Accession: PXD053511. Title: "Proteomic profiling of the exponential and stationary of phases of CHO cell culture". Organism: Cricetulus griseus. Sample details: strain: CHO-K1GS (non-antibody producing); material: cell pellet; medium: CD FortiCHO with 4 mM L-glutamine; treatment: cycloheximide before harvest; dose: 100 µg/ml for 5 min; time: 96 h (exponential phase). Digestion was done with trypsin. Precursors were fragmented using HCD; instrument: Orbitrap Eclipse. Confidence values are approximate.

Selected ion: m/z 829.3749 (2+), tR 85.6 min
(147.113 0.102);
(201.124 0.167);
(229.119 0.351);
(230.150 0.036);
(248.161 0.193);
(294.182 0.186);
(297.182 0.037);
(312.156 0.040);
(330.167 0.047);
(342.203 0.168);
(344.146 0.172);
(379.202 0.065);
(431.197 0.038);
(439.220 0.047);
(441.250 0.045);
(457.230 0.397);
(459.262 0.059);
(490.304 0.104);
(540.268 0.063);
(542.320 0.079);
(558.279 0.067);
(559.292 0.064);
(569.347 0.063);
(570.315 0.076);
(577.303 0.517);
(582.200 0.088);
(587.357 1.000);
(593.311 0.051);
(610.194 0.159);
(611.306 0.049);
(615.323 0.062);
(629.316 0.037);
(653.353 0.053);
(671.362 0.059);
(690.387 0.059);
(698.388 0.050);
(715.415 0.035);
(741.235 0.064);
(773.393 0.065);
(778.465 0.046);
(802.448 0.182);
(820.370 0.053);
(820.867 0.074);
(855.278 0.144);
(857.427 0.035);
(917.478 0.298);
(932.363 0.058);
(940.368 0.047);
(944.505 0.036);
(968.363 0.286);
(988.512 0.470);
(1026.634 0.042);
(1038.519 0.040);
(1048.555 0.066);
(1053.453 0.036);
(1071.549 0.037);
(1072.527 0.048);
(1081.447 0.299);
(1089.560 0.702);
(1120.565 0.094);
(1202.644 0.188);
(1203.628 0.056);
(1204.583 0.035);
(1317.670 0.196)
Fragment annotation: 147.113 is y1, 248.161 is y2, 379.202 is y3, 577.303 is y5, 690.387 is y6, 459.262 is y8(2+), 1048.555 is y9, 593.311 is y10(2+), 610.194 is b5, 741.235 is b6, 855.278 is b7, 968.363 is b8, 1081.447 is b9, 230.150 is y2-H2O, 559.292 is y5-H2O, 582.200 is a5, 940.368 is a8, 1053.453 is a9, 820.370 is prec-H2O(2+), 820.867 is prec-NH3(2+), 431.197 is int PTMT
Leading candidate: C[+39.9949]VDDHMNLIPTMTK
ID confidence: likely, 70%
Measured neutral mass: 1656.735 Da